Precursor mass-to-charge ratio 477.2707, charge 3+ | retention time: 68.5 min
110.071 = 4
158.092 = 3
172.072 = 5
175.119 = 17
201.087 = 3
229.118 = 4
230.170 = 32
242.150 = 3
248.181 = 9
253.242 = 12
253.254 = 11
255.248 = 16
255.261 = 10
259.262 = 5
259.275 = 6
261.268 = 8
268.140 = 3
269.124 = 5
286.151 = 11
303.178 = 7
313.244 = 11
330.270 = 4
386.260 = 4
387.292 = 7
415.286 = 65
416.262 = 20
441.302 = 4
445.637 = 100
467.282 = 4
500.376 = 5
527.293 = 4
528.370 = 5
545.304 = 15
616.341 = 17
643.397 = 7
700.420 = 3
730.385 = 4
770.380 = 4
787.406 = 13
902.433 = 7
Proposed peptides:
1. GK[TMT6plex]LDGNAELQR 99%
Modified residues: a TMT 6/10/11-plex tag on K2; Formula: C57[13C]4H105N18[15N]O20; Theoretical neutral mass: 1428.7888 Da; Share of listed intensity explained: 55%; Bonds covered: 9 of 10; Protein's organism: Mytilus galloprovincialis; Precursor neutral mass: 1428.790 Da; Stretches of unproven order: G1-K2
Matched peaks: 415.29 (b2), 230.17 (tag ion), 416.26 (y3), 616.34 (y5), 175.12 (y1), 545.30 (y4), 787.41 (y7), 286.15 (y2-NH3), 387.29 (a2), 303.18 (y2), 643.40 (b4), 902.43 (y8), 528.37 (b3), 500.38 (a3), 172.07 (int GN), 730.39 (y6), 527.29 (y4-H2O), 770.38 (y7-NH3), 229.12 (int LD), 158.09 (y1-NH3), 242.15 (int LQ), 201.09 (int AE), 700.42 (b5)

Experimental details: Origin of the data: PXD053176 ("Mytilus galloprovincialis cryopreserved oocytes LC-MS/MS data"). Sample origin: Mytilus galloprovincialis. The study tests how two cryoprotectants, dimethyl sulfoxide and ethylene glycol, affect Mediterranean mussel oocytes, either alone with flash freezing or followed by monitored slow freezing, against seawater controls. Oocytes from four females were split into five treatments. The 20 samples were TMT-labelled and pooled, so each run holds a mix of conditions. Sample conditions: material: oocytes; multiplexed conditions: seawater control, DMSO 1.5 M, ethylene glycol 1.5 M, each cryoprotectant with flash freezing or monitored slow freezing; fraction: 8. Proteins were digested with trypsin. For these measurements the instrument was LTQ Orbitrap Elite.